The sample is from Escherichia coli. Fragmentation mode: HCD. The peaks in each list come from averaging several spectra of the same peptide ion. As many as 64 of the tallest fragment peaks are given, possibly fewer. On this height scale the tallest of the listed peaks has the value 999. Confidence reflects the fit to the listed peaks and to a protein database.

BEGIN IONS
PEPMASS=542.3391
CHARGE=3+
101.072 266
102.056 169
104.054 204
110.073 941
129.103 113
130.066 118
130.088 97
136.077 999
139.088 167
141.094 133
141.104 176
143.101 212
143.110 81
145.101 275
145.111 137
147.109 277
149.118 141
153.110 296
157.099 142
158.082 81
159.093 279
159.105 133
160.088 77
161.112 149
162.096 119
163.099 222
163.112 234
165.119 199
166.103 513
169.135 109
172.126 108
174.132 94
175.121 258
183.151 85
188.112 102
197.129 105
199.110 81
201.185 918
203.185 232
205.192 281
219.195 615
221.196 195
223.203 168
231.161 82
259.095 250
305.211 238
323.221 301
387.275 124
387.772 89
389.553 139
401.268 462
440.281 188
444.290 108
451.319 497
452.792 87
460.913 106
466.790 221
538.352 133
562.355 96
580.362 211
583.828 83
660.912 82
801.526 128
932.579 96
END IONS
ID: [iTRAQ8plex]-RVLQMLEK[iTRAQ8plex]
Reliability: 0.90
Formula: C58[13C]14H129N19[15N]2O18S
Theoretical neutral mass: 1623.9956 Da
Protein's organism: Escherichia coli
Peak identities: {"101.072": "immonium Q", "102.056": "immonium E", "104.054": "immonium M", "231.161": "b1++", "305.211": "cleaved tag", "401.268": "b4++", "451.319": "y1+", "466.790": "b5++", "562.355": "y2-H2O+", "580.362": "y2+", "801.526": "b4+", "932.579": "b5+"}